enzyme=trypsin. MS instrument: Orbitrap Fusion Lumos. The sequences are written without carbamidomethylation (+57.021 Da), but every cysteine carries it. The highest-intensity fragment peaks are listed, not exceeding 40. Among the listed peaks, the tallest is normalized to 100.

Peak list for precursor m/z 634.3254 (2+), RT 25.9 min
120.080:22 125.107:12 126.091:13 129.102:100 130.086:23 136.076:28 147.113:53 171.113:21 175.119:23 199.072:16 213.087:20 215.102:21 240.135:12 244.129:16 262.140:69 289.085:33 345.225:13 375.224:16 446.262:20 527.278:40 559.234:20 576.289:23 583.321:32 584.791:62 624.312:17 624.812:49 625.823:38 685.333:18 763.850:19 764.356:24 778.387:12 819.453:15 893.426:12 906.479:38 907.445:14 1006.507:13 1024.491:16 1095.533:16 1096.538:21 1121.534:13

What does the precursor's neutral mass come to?
M = (m/z − 1.00728) × 2 = 1266.636 Da.

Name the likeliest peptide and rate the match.
VN(+0.98)FSHVHAIDK
Confidence: very high, 99%

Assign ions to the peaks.
imm F	120.080
y1-H2O	129.102
y1-NH3	130.086
y1	147.113
b2	215.102
y2-H2O	244.129
y2	262.140
y3	375.224
y4	446.262
y9²⁺	527.278
y5	583.321
y10²⁺	584.791
b6	685.333
y7	819.453
b8	893.426
y8	906.479
b9	1006.507
b10	1121.534

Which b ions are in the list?
b2, b6, b8, b9 and b10.